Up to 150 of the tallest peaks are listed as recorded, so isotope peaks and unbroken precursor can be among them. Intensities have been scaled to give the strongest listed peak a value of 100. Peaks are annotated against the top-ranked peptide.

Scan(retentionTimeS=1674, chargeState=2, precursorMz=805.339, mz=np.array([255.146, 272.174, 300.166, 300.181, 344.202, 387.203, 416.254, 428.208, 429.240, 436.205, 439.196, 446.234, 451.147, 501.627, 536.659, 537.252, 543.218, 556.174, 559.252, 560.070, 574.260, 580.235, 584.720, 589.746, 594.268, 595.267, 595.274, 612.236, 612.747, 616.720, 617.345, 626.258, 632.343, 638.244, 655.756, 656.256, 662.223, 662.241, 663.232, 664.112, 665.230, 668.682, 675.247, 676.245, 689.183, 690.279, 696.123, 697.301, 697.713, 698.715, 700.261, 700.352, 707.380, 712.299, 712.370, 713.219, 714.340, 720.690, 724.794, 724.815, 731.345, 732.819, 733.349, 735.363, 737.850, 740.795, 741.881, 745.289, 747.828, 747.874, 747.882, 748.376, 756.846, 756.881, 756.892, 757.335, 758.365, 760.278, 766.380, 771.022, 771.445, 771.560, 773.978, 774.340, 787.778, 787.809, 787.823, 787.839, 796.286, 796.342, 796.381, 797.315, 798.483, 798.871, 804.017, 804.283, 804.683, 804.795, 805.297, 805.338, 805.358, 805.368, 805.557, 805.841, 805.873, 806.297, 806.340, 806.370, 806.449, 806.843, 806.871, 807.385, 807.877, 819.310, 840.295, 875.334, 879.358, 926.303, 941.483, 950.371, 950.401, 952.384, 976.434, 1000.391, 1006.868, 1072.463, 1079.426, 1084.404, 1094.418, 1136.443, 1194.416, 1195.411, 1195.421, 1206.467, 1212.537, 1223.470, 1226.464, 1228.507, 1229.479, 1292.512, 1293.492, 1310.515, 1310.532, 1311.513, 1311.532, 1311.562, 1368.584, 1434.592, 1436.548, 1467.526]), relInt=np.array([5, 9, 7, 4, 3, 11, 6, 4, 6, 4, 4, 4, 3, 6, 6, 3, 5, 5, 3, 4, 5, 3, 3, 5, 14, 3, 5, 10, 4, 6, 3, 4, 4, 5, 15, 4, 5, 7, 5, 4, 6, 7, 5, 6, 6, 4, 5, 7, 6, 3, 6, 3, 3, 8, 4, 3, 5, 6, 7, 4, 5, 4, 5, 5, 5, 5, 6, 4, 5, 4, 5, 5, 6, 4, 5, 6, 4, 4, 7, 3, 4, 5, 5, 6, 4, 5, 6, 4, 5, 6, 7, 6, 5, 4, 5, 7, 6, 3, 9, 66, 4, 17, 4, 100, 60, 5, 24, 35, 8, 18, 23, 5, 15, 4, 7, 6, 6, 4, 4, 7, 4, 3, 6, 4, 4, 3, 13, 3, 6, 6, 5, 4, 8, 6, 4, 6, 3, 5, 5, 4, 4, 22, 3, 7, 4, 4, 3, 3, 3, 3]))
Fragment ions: y5 594.268; y7 +Y(ph)I 950.371; y8 +E 1079.426; y9 +G 1136.443; y10 +S 1223.470; y10(2+) 612.236; y11 +S 1310.515; y11(2+) 655.756; y12(2+) +I 712.299; b2 +WI 300.166; b3 +S 387.203; y10-NH3 1206.467; y11-H2O 1292.512; y11-NH3 1293.492; a2 272.174; precursor-H2O(2+) 796.342; precursor(2+) 805.338; y5 M+1 595.267; y5 M+1 595.274; y11(2+) M+1 656.256; y11 M+1 1311.513
Rank 1: WISSGEY(ph)IQM(ox)SGR
Reliability: very strong, 99%
Runners-up: nothing close
PTMs: phosphorylation on Y7 and oxidation on M10 | Molecular formula: C66H101N18O25PS | Calculated monoisotopic mass: 1608.6644 Da | Share of listed intensity explained: 21% | Bonds covered: 7 of 12 | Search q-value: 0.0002 | Taxon: Homo sapiens | Observed mass: 1608.663 Da | Residues whose order the peaks leave open: Y7-I8, Q9-R13

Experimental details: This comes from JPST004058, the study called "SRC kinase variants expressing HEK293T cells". Sample origin: Homo sapiens. The sample: strain: HEK293T; material: cell lysate; extract: TiO2 phosphopeptide enrichment. Protease used: trypsin.